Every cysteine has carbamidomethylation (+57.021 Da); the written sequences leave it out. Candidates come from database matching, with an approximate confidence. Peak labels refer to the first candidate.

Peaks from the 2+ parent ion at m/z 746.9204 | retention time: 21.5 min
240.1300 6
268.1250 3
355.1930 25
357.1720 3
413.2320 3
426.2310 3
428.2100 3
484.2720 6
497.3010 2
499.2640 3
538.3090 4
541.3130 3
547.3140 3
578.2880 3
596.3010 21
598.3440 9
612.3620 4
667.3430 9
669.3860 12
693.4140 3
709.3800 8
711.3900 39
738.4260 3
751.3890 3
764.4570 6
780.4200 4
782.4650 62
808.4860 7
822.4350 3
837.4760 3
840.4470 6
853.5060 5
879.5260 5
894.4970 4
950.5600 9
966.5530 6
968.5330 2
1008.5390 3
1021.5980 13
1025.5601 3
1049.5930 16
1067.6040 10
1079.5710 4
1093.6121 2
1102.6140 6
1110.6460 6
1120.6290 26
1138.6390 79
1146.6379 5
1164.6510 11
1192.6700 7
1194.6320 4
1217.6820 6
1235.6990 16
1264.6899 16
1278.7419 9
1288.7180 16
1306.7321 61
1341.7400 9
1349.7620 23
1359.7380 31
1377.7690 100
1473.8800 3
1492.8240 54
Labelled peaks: 355.19 -> y4; 357.17 -> int APST; 426.23 -> y5; 484.27 -> int PTTLA; 497.30 -> b5; 596.30 -> y7-H2O; 598.34 -> b6; 693.41 -> b7-H2O; 764.46 -> b8-H2O; 782.47 -> b8; 879.53 -> b9; 966.55 -> b10; 1049.59 -> b11-H2O; 1067.60 -> b11; 1079.57 -> y12-H2O; 1110.65 -> a12; 1120.63 -> b12-H2O; 1138.64 -> b12; 1194.63 -> y13; 1217.68 -> b13-H2O; 1235.70 -> b13; 1288.72 -> b14-H2O; 1306.73 -> b14; 1349.76 -> a15; 1359.74 -> b15-H2O; 1377.77 -> b15; 1492.82 -> prec
Proposed sequence: LGKPTTLAPSTAPAAP (prob. 99%)
Calculated mass: 1491.8297 Da
Matched intensity: 72%
Bond coverage: 11 of 15
Protein match: PH domain-containing protein (PDIGIT_LOCUS1095, A0A9W4U303)
Residues: 225-240
Measured neutral mass: 1491.826 Da
Cleavage: one end was not made by the enzyme
Residues the ladder does not order: L1-K3, P4-T5, L7-A8

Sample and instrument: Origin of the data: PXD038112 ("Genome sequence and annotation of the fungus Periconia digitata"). Organism: Periconia digitata. The sample: strain: Y3 (CNCM I-4278); material: mycelium. Protease for the digest: trypsin. Run on timsTOF Pro.